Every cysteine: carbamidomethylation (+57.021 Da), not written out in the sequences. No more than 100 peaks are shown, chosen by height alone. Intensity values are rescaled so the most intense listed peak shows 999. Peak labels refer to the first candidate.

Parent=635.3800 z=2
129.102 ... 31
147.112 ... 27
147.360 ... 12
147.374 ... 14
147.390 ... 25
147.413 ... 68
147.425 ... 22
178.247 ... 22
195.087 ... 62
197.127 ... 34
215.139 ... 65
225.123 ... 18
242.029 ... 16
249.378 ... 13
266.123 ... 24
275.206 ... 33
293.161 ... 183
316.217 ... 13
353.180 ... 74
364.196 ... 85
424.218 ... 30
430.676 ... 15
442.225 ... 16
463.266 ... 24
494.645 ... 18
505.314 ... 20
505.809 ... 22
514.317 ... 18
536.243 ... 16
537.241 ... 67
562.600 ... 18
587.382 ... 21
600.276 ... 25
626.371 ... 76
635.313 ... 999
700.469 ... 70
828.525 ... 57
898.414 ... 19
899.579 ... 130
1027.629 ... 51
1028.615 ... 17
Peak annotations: y1 +K 147.112, y2 +K 275.206, y5 +QAL 587.382, y6 +L 700.469, y7 +Q 828.525, y8 +A 899.579, y9 +Q 1027.629, y9++ 514.317, b4 442.225, y1-H2O 129.102, y9-NH3++ 505.809, b2-H2O 225.123, b3-H2O 353.180, b4-H2O 424.218, a2 215.139, p-H2O++ 626.371
Call: ELQAQLQALKK
Probability: 95%
Not ruled out: n/a
Modified residues: none
Theoretical neutral mass: 1268.7452 Da
Share of listed intensity explained: 29%
Backbone bonds with an ion: 7 of 10

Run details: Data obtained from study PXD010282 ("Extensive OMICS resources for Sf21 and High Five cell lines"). Organisms in this study: Spodoptera frugiperda and Trichoplusia ni. Experimental condition: strain: High Five; material: cells; extract: tryptic peptides, high pH reversed-phase prefractionated; method: MaxQuant Andromeda peak list, HCD FTMS. Proteins were cut into peptides with trypsin. The peak lists were processed by MaxQuant, which moves fragments of known charge to their 1+ m/z.